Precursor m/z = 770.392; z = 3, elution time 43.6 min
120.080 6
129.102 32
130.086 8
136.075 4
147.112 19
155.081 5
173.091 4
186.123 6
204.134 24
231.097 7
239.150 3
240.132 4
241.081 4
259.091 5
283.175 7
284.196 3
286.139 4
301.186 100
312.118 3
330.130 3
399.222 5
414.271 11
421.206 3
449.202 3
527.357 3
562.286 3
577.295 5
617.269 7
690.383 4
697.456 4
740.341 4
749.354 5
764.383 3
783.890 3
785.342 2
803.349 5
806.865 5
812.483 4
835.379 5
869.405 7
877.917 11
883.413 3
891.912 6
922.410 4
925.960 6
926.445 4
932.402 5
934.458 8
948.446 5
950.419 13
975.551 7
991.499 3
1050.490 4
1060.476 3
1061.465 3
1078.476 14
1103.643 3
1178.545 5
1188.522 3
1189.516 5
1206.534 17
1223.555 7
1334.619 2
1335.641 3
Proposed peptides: {"EEAMRWFQQKYDGIILPGK": "confident, 99%"}
Calculated monoisotopic mass: 2308.1674 Da
Matched intensity: 82%
Bond coverage: 16 of 18
Protein: Large ribosomal subunit protein uL5 (RPL11, P62913)
Organism: Homo sapiens
Neutral mass: 2308.154 Da
Assignments: imm(F) at 120.080; y1-H2O at 129.102; y1-NH3 at 130.086; imm(Y) at 136.075; y1 at 147.112; PG internal at 155.081; y2-H2O at 186.123; y2 at 204.134; a2 at 231.097; b2-H2O at 241.081; b2 at 259.091; y3-H2O at 283.175; GII internal at 284.196; DGI internal at 286.139; y3 at 301.186; b3-H2O at 312.118; b3 at 330.130; DGII internal at 399.222; y4 at 414.271; YDGI internal at 449.202; y5 at 527.357; b5 at 617.269; y7 at 697.456; b11-H2O++ at 740.341; b11++ at 749.354; precursor-H2O+++ at 764.383; b6-H2O at 785.342; b6 at 803.349; b12++ at 806.865; y8 at 812.483; b13++ at 835.379; b14-NH3++ at 883.413; b14++ at 891.912; b7-H2O at 932.402; b15++ at 948.446; b7 at 950.419; y9 at 975.551; b8-H2O at 1060.476; b8 at 1078.476; y10 at 1103.643; a9 at 1178.545; b9-H2O at 1188.522; b9-NH3 at 1189.516; b9 at 1206.534; b10 at 1334.619

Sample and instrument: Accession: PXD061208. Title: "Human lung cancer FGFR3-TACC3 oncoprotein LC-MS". Organism of origin: Homo sapiens. Digestion enzyme: trypsin. MS/MS on Orbitrap Exploris 480, fragmentation by HCD.